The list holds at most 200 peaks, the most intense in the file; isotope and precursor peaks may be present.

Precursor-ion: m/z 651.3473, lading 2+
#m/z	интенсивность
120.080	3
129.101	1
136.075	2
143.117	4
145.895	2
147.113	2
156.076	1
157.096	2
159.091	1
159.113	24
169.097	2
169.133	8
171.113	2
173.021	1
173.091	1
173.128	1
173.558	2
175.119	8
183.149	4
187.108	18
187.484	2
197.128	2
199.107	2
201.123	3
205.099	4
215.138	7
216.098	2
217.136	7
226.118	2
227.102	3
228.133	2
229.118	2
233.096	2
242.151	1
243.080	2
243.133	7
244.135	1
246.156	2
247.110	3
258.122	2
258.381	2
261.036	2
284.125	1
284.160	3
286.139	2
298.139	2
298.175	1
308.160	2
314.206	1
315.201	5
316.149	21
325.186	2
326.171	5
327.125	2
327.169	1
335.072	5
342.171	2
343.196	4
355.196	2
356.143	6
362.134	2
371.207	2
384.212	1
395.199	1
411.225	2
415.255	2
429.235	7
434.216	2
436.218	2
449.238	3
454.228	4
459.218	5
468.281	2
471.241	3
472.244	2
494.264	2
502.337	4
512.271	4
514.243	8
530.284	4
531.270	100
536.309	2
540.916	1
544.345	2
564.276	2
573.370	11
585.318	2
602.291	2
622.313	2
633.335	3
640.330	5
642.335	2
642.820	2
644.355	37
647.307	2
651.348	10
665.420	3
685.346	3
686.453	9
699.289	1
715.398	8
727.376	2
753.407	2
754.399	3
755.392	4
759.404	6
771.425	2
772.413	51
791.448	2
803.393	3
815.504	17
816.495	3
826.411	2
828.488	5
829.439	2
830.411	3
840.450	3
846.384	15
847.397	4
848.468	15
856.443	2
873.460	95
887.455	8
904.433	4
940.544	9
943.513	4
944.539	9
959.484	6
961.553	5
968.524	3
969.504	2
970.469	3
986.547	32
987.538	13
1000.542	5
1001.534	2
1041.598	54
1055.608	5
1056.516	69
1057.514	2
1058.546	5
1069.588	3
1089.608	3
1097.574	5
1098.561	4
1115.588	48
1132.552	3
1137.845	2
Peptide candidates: {"SVELTQIPQMR": "confident, 99%"}
Molecular formula: C55H96N16O18S
Calculated mass: 1300.6809 Da
Precursor mass error: -0.7 ppm
Matched intensity: 51%
Backbone bonds with an ion: 8 of 10
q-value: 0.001
Neutral mass: 1300.680 Da
Peptide ends: one end was not made by the enzyme
Order not fixed by the main ion series: S1-V2, Q9-M10
Annotation: 531.270 = y4 | 873.460 = y7 | 772.413 = y6 | 1115.588 = y9 | 644.355 = y5 | 986.547 = y8 | 159.113 = a2 | 316.149 = b3 | 187.108 = b2 | 651.348 = p^2+ | 175.119 = y1 | 514.243 = y4-17 | 215.138 = internal-LT | 243.133 = internal-EL | 429.235 = b4 | 640.330 = b6-18 | 1097.574 = y9-18 | 755.392 = y6-17 | 343.196 = internal-LTQ | 512.271 = b5-18 | 530.284 = b5 | 1098.561 = y9-17 | 201.123 = internal-VE-28 | 754.399 = b7-17 | 229.118 = internal-VE | 226.118 = internal-PQ | 298.139 = b3-18 | 771.425 = b7 | 197.128 = internal-LT-18 | 325.186 = internal-LTQ-18 | 169.097 = b2-18 | 434.216 = y3 | 753.407 = b7-18 | 411.225 = b4-18 | 242.151 = internal-QI | 244.135 = internal-EL iso1

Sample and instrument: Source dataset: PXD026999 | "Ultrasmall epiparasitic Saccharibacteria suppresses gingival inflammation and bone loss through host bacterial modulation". Species sampled: Schaalia odontolytica. The sample: material: cell wall; medium: brain heart infusion (BHI) broth; time: 24 h growth; extract: mutanolysin-released cell wall proteins. Protease for the digest: trypsin. Which instrument? Orbitrap Fusion.